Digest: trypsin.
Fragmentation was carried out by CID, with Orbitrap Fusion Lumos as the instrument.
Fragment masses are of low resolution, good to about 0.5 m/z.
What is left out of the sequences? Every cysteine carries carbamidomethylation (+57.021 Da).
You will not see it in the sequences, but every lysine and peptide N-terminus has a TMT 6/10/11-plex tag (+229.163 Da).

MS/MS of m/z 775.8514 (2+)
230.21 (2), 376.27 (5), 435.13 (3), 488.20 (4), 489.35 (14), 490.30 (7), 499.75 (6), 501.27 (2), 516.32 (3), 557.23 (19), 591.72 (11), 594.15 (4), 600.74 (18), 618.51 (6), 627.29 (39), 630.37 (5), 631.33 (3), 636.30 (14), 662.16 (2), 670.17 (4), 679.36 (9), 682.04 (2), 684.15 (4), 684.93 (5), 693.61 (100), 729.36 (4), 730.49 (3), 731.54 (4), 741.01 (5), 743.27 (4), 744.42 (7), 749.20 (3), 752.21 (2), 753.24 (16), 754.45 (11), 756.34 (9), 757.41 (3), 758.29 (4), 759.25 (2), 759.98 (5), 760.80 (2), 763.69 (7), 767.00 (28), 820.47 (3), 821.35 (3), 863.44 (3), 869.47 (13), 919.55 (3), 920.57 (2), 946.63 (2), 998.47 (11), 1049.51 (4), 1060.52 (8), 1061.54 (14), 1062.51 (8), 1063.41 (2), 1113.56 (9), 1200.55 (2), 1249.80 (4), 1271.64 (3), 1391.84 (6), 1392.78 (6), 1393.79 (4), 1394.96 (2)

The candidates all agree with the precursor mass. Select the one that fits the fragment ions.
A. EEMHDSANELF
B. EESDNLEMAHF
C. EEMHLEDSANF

Answer C: EEMHLEDSANF.

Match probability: 0.99
Peak labels: 488.20 (b2 +EE), 756.34 (b4 +MH), 869.47 (b5 +L), 998.47 (b6 +E), 1113.56 (b7 +D), 557.23 (b7^2+), 1200.55 (b8 +S), 600.74 (b8^2+), 1271.64 (b9 +A), 636.30 (b9^2+), 693.61 (b10^2+ +N), 627.29 (b9-18^2+), 767.00 (prec-18^2+), 757.41 (b4 13C)